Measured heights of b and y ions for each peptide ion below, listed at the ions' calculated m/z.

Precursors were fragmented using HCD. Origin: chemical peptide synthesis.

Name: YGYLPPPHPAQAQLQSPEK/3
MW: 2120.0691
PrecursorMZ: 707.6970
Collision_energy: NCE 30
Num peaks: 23
147.113 3 y1
221.092 15 b2
373.208 14 y3
384.155 52 b3
460.240 9 y4
497.239 3 b4
588.299 3 y5
598.817 3 y11²⁺
667.347 7 y12²⁺
701.383 2 y6
715.873 13 y13²⁺
764.399 54 y14²⁺
812.926 100 y15²⁺
829.441 2 y7
869.468 6 y16²⁺
900.479 3 y8
979.510 3 y18²⁺
1028.537 2 y9
1099.574 2 y10
1196.627 22 y11
1333.686 2 y12
1430.739 8 y13
1527.791 2 y14

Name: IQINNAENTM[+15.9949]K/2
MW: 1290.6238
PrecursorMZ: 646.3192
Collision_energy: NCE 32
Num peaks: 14
147.113 4 y1
242.150 100 b2
294.148 8 y2
355.234 6 b3
395.196 9 y3
469.277 1 b4
509.239 13 y4
589.777 1 y10²⁺
638.281 12 y5
709.319 11 y6
823.361 11 y7
937.404 25 y8
1050.488 32 y9
1178.547 1 y10

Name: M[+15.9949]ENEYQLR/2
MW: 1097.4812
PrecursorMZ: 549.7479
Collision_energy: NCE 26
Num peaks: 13
175.119 21 y1
277.085 37 b2
288.203 40 y2
391.128 15 b3
411.709 2 y6²⁺
416.262 38 y3
520.171 19 b4
579.325 59 y4
683.234 4 b5
708.367 41 y5
811.293 2 b6
822.410 100 y6
951.453 22 y7

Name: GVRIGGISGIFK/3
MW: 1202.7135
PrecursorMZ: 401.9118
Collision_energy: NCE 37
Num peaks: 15
147.113 33 y1
157.097 3 b2
276.163 10 y5²⁺
294.181 66 y2
313.198 30 b3
327.208 2 b7²⁺
407.265 8 y3
426.282 2 b4
464.287 21 y4
483.304 10 b5
524.319 2 y10²⁺
540.325 100 b6
551.319 33 y5
653.409 7 b7
797.463 2 b9

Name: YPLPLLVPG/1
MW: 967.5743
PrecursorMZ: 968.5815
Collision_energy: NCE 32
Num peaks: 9
173.092 20 y2
261.123 50 b2
272.160 8 y3
374.207 60 b3
471.260 24 b4
584.344 58 b5
595.381 13 y6
697.428 100 b6
796.497 94 b7